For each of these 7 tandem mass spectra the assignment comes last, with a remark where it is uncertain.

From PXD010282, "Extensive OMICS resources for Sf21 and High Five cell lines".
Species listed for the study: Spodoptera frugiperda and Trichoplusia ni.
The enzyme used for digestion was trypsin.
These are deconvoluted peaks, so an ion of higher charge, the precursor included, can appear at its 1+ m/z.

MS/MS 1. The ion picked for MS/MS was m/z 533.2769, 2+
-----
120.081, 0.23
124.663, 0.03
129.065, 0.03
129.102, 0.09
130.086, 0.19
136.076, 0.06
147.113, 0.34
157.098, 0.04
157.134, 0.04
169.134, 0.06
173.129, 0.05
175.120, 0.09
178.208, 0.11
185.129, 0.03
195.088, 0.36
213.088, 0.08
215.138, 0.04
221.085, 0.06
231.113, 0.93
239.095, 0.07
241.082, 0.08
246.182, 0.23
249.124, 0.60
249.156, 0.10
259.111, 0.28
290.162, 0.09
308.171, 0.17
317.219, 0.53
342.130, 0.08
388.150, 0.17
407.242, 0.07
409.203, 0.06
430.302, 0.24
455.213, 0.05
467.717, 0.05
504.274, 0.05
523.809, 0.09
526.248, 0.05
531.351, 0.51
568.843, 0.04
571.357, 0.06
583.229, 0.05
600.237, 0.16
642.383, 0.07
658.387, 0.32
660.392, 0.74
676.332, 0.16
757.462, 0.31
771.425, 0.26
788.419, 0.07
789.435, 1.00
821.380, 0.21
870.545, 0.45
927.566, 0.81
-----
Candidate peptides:
#1 EFEETIAVK: 0.99
Peaks accounted for: 789.435 = y7+ | 660.392 = y6+ | 249.124 = a2+ | 317.219 = y3+ | 531.351 = y5+ | 147.113 = y1+ | 259.111 = b2-H2O+ | 771.425 = y7-H2O+ | 430.302 = y4+ | 246.182 = y2+ | 120.081 = immonium F | 130.086 = y1-NH3+ | 388.150 = b3-H2O+ | 129.102 = y1-H2O+ | 642.383 = y6-H2O+ | 215.138 = internal TI | 157.134 = internal IA-CO | 185.129 = internal IA

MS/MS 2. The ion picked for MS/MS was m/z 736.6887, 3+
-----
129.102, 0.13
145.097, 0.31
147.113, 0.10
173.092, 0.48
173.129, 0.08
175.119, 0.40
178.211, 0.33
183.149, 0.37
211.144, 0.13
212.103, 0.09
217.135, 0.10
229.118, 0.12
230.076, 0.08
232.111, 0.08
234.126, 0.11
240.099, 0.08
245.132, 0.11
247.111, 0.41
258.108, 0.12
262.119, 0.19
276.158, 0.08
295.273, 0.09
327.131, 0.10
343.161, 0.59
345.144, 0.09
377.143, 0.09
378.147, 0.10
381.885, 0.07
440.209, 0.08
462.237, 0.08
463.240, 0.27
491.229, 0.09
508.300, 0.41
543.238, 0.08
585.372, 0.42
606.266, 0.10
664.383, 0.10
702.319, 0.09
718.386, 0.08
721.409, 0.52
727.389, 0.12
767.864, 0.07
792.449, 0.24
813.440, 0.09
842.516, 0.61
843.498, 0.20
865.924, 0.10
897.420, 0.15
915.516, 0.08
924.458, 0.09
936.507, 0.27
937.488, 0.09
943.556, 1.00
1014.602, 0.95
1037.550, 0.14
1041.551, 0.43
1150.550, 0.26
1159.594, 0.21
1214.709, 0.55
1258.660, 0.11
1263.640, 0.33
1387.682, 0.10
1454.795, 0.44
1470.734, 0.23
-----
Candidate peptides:
#1 TALEC[+57.0215]VM[+15.9949]EVDEERIQLEK: 0.90
Peaks accounted for: 173.092 = b2+ | 145.097 = a2+ | 1470.734 = y12-CH4SO+ | 1159.594 = y9+ | 897.420 = y14++ | 129.102 = y1-H2O+ | 1258.660 = y10+ | 147.113 = y1+ | 1387.682 = y11+ | 915.516 = y7+ | 276.158 = y2+ | 767.864 = y12++

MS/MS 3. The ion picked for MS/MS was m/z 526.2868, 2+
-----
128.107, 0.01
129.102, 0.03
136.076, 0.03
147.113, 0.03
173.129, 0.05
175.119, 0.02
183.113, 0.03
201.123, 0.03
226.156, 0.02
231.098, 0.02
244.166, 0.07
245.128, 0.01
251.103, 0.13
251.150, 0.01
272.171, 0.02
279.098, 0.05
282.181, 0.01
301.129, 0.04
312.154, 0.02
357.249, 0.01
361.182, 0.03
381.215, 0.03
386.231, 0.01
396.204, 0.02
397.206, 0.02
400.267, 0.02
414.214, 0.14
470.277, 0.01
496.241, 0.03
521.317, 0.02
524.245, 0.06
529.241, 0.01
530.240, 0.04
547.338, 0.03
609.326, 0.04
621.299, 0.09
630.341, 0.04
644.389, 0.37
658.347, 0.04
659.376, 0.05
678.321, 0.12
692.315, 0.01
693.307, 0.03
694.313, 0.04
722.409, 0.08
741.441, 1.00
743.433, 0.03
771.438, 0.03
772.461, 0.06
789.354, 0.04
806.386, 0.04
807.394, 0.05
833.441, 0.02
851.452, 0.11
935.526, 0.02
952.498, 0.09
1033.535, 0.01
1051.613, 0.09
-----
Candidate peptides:
#1 VTELLDYAK: 0.99
Peaks accounted for: 851.452 = y7+ | 952.498 = y8+ | 722.409 = y6+ | 173.129 = a2+ | 609.326 = y5+ | 496.241 = y4+ | 201.123 = b2+ | 183.113 = b2-H2O+ | 129.102 = y1-H2O+ | 147.113 = y1+ | 381.215 = y3+ | 136.076 = immonium Y | 833.441 = y7-H2O+ | 312.154 = b3-H2O+

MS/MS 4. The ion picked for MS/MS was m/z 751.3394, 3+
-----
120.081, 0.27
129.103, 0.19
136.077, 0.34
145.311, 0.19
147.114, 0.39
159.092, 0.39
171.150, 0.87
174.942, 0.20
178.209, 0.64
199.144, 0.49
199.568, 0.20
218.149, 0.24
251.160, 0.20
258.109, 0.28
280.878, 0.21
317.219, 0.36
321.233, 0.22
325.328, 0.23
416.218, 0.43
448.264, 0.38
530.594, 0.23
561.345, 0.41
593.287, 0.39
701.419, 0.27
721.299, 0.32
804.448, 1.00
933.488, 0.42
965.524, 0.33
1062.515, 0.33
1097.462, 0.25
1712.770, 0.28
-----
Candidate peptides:
#1 VVEYDDPDEQEEGWLMGIK: 0.99
Peaks accounted for: 804.448 = y7+ | 171.150 = a2+ | 199.144 = b2+ | 933.488 = y8+ | 561.345 = y5+ | 159.092 = immonium W | 147.114 = y1+ | 448.264 = y4+ | 317.219 = y3+ | 136.077 = immonium Y | 1062.515 = y9+ | 721.299 = b6+ | 258.109 = internal EQ | 129.103 = y1-H2O+

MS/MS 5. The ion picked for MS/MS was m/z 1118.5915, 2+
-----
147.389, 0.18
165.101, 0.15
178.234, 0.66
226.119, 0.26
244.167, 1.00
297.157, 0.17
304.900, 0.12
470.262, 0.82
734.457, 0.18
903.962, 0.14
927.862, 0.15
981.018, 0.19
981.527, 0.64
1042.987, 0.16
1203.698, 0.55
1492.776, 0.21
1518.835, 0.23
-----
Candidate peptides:
#1 FQPQAFGQEPKPQAIVPEPK: 0.60
Peaks accounted for: 244.167 = y2+ | 470.262 = y4+ | 1203.698 = y11+ | 226.119 = internal QP | 981.018 = y18++ | 297.157 = internal PQA

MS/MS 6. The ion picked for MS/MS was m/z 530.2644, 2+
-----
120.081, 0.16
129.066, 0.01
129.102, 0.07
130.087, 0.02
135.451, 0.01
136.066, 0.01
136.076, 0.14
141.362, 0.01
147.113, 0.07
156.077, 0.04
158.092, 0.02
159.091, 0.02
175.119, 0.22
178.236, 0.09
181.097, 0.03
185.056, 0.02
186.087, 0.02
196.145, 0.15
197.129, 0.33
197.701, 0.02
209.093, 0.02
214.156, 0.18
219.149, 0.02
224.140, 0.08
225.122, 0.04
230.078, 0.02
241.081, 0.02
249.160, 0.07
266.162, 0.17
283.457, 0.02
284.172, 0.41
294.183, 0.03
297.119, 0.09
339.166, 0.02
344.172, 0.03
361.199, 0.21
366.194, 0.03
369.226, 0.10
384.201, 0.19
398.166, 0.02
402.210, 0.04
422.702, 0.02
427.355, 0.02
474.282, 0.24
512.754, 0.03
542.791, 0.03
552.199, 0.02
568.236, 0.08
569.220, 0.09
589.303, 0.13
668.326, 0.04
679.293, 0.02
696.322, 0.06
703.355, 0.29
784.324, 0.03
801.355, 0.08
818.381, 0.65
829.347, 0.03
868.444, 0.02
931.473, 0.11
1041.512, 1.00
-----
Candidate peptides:
#1 QLDNDLWR: 0.99
Peaks accounted for: 818.381 = y6+ | 703.355 = y5+ | 474.282 = y3+ | 175.119 = y1+ | 361.199 = y2+ | 214.156 = a2+ | 589.303 = y4+ | 931.473 = y7+ | 569.220 = b5-NH3+ | 801.355 = y6-NH3+ | 224.140 = b2-H2O+ | 568.236 = b5-H2O+ | 225.122 = b2-NH3+ | 344.172 = y2-NH3+ | 159.091 = immonium W | 339.166 = b3-H2O+ | 158.092 = y1-NH3+

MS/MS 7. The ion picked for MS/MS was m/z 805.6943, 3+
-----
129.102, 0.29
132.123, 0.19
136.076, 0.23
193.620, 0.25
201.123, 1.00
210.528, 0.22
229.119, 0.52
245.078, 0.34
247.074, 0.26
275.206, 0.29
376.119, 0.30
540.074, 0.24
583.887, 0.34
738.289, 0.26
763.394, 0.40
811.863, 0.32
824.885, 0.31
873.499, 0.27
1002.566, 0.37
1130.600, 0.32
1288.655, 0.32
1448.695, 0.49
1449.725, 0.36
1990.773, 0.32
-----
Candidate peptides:
#1 LDMDEYAEC[+57.0215]GTQEQIDEIKK: 0.90
Peaks accounted for: 201.123 = a2+ | 229.119 = b2+ | 1448.695 = y12+ | 1002.566 = y8+ | 1288.655 = y11+ | 1130.600 = y9+ | 824.885 = y14++ | 275.206 = y2+ | 129.102 = y1-H2O+ | 873.499 = y7+ | 247.074 = internal DM | 136.076 = immonium Y